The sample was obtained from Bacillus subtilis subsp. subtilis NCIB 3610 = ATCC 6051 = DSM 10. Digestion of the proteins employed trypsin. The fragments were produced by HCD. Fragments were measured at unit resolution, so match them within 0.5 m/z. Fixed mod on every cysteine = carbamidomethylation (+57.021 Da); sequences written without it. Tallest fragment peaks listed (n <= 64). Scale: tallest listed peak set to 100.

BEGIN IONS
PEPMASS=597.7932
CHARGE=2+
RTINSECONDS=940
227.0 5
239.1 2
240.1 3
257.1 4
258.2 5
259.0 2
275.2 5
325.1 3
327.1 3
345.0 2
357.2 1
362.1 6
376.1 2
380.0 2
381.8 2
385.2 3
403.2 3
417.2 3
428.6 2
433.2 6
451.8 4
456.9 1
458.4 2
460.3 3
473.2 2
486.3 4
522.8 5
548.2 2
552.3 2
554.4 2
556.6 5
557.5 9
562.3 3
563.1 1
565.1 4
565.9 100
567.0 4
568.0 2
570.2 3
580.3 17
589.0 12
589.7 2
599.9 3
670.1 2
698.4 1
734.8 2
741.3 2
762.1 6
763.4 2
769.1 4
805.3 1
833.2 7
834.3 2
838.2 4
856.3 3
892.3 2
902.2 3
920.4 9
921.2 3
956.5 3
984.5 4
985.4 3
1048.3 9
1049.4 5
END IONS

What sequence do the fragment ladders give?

For precursor m/z 597.7932 and charge 2+: neutral mass 1193.572 Da.

Start at 19.018 (water plus a proton) and follow the y series from the C-terminus:
y2 275.2: +256.2 = a mass that would fit K/Q + K/Q
y3 362.1: +86.9 = S
y4 433.2: +71.1 = A
y5 562.3: +129.1 = E
y7 838.2: +275.9 = a gap, perhaps E + F, or E + M(+15.99), or L/I + Y
Gap from the last y ion to MH+: 356.4 = a stretch of undetermined residues

b ions in order from the N-terminus, measured from a proton (1.007):
b? 486.3: +485.3 = a stretch of undetermined residues
b? 833.2: +346.9 = a stretch of undetermined residues
b? 920.4: +87.2 = S
b? 1048.3: +127.9 = K/Q
What remains between the final b ion and the whole peptide (MH+, less water)? 128.3 = K/Q

Given the precursor mass, the b ion at 486.3 and the y ion at 838.2 break bonds that are 128.9 apart: E
Given the precursor mass, the b ion at 486.3 and the y ion at 562.3 break bonds that are 147.0 apart: a mass that would fit F, or M(+15.99)

Partial sequence: {356.4}E{147.0}EAS(K/Q)(K/Q).

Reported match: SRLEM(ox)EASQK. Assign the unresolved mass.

356.4 = SRL (calculated 356.217)
147.0 = M(ox) (calculated 147.035)
The peptide's calculated mass is 1193.571 Da.

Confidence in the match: very strong, 99%
Assigned peaks:
275.2: y2
362.1: y3
433.2: y4
562.3: y5
838.2: y7
486.3: b4
833.2: b7
920.4: b8
1048.3: b9
257.1: y2-H2O
227.0: b2-NH3
902.2: b8-H2O
892.3: a8
589.0: precursor-H2O^2
834.3: b7 13C
921.2: b8 13C
1049.4: b9 13C